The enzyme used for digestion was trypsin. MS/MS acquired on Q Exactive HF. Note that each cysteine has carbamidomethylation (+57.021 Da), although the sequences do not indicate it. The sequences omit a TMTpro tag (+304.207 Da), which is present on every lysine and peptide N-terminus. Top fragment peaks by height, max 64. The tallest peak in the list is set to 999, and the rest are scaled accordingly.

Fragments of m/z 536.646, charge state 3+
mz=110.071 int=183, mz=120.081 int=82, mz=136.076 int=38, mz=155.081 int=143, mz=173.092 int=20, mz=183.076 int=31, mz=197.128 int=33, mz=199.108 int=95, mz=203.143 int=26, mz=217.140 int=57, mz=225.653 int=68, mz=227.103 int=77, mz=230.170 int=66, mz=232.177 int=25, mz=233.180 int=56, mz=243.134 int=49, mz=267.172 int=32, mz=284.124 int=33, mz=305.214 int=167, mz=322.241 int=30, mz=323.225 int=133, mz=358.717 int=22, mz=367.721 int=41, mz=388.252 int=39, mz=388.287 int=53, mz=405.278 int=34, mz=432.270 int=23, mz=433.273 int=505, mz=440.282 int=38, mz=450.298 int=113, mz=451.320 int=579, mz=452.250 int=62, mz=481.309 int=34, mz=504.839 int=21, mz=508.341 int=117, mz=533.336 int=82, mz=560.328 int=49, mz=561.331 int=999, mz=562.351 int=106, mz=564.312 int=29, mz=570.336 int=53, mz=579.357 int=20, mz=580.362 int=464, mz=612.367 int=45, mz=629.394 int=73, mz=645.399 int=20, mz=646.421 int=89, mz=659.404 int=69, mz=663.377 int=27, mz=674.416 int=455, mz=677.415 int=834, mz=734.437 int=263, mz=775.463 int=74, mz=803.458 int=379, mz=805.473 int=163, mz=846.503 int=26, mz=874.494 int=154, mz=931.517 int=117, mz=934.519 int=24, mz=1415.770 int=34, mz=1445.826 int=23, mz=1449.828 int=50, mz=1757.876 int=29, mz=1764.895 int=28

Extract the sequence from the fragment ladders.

Neutral precursor mass: 1606.916 Da, from m/z 536.646 at charge 3+.

We read the y series from the C-terminus, starting from water plus a proton (19.018):
y1 451.320: +432.302 = K(+304.21)
y2 580.362: +129.042 = E
y3 677.415: +97.053 = P
y4 734.437: +57.022 = G
y5 805.473: +71.036 = A
y6 934.519: +129.046 = E
Step from the final y ion to the whole peptide (MH+): 673.40 = unidentified residues

b ions, from the N-terminus, starting at a proton (1.007):
b1 433.273: +432.266 = Q with the terminal +304.21
b2 561.331: +128.058 = Q
b3 674.416: +113.085 = L/I
b4 803.458: +129.042 = E
b5 874.494: +71.036 = A
b6 931.517: +57.023 = G
What is left from the last b ion to MH+ less water: 658.40 = unidentified residues

The peptide comes out as QQLEAGPEK, calculated mass 1606.918 Da. The masses do not tell L from I, so that choice is not read from the ladders.

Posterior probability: 0.99
Labelled peaks: 451.320: y1; 580.362: y2; 677.415: y3; 734.437: y4; 367.721: y4 2+; 805.473: y5; 934.519: y6; 433.273: b1; 561.331: b2; 674.416: b3; 803.458: b4; 874.494: b5; 931.517: b6; 562.351: y2-H2O; 659.404: y3-H2O; 358.717: y4-H2O 2+; 405.278: a1; 533.336: a2; 646.421: a3; 775.463: a4; 846.503: a5; 155.081: int GP; 199.108: int PE-CO; 227.103: int PE; 243.134: int LE; 284.124: int GPE; 305.214: tag ion